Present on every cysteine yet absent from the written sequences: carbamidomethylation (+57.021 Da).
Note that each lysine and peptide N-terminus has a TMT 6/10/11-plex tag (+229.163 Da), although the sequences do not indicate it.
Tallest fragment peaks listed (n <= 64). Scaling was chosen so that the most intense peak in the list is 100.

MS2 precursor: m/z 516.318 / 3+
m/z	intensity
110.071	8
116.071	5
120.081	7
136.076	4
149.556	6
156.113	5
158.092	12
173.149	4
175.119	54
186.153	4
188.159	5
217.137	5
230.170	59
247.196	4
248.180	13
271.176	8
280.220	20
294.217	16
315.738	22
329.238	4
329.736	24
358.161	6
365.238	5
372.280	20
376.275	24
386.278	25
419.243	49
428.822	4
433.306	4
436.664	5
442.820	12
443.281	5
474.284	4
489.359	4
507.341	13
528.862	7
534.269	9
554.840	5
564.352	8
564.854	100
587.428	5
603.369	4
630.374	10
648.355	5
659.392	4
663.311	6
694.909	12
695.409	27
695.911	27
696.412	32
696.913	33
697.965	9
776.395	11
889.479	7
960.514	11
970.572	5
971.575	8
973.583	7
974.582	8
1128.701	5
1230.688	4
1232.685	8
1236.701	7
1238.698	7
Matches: {"KAILEDMLR": 0.99}
Share of listed intensity explained: 51% | Protein: Long-chain-fatty-acid--CoA ligase (ACSL1, A0A0B8S0C6) | Organism: Sus scrofa | Measured neutral mass: 1545.932 Da
What each peak is:
ion	m/z
y_1-NH3	158.092
y_1	175.119
whole tag	230.170
y_2-NH3	271.176
b_1++	294.217
b_2++	329.736
int(LED)	358.161
b_3++	386.278
y_3	419.243
b_4++	442.820
b_5++	507.341
y_4	534.269
b_6++	564.854
b_1	587.428
b_7++	630.374
y_5	663.311
y_6	776.395
y_7	889.479
y_8	960.514
b_6	1128.701

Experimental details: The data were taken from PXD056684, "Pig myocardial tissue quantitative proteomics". Organism of origin: Sus scrofa domesticus. Experimental condition: strain: Large White; material: myocardial tissue. Peptides were generated by digestion with trypsin. Instrument and fragmentation method: Orbitrap Fusion, HCD.